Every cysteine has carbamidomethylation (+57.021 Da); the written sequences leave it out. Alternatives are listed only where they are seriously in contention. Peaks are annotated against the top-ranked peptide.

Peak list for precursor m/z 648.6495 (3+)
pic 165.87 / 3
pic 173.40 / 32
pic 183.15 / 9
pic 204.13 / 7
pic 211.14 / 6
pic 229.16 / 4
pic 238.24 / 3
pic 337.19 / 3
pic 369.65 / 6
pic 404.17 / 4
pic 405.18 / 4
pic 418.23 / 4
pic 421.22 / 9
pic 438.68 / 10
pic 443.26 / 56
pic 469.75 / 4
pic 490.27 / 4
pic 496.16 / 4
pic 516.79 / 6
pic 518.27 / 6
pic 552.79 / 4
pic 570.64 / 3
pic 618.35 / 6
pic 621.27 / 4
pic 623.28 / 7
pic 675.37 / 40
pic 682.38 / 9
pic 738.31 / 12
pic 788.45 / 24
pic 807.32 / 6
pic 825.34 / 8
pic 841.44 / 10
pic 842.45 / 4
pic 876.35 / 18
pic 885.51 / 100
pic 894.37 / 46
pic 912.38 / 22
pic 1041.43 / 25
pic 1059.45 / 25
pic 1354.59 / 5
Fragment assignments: 204.13 y2, 418.23 y4, 618.35 y6, 675.37 y7, 788.45 y8, 885.51 y9, 443.26 y9++, 516.79 y10++, 623.28 b6, 738.31 b7, 369.65 b7++, 825.34 b8, 912.38 b9, 1059.45 b10, 807.32 b8-H2O, 404.17 b8-H2O++, 894.37 b9-H2O, 1041.43 b10-H2O, 183.15 PL-CO internal, 211.14 PL internal
Peptide matches:
1. AHVDEADSSFPLGSIVDGK | 0.99
Formula: C84H130N22O31 | Calculated monoisotopic mass: 1942.9272 Da | Precursor error: -0.3 ppm | Intensity explained: 74% | Cleavages seen: 10 of 18 | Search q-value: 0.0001 | Protein: methionyl-tRNA formyltransferase (fmt, A0A0D8FVR1) | Protein's organism: Ferrimicrobium acidiphilum | Neutral mass: 1942.927 Da | Order not shown by the fragments: A1-A6, S14-I15, V16-D17, G18-K19

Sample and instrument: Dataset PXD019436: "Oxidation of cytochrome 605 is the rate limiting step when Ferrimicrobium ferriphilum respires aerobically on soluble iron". The analysed material came from Ferrimicrobium acidiphilum DSM 19497. Sample conditions: run type: fraction series; strain: DSM 19497; material: cells; fraction: basic reverse phase fraction 08. The protein sample was treated with trypsin for digestion. Instrument: Orbitrap Fusion; fragmentation: HCD.